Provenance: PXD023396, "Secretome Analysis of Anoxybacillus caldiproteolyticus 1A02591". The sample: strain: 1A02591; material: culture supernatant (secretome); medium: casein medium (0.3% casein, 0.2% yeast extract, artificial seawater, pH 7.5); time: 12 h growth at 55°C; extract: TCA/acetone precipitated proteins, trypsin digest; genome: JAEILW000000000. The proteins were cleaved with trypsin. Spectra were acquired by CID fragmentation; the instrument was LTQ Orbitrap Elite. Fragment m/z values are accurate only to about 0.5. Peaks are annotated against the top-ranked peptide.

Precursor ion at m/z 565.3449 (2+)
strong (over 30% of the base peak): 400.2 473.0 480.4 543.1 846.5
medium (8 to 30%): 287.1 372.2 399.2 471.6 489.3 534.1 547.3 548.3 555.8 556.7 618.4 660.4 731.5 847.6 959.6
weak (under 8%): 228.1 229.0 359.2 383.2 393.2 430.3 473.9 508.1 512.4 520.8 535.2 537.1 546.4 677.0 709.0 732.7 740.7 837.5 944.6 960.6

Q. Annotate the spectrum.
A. b4 399.2, y8(2+) 480.4, y4 489.3, b5 512.4, y5 618.4, y6 731.5, y6 isotope 732.7, b8-H2O 837.5, y7 846.5, y7 isotope 847.6, y8 959.6, y8 isotope 960.6

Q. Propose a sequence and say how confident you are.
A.
1. GLIDIETLKK, secure, 99%

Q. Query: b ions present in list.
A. b4 and b5.

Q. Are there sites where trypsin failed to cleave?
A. 1; cleavage was missed after K9.

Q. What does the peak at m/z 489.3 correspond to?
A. Ion y4 is the peak at m/z 489.3: the last 4 residues (TLKK), charge 1+.

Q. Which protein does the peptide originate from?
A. Uncharacterized protein YaaN involved in tellurite resistance (HNR31_001970, A0A7V9Z6X7), residues 339 to 348.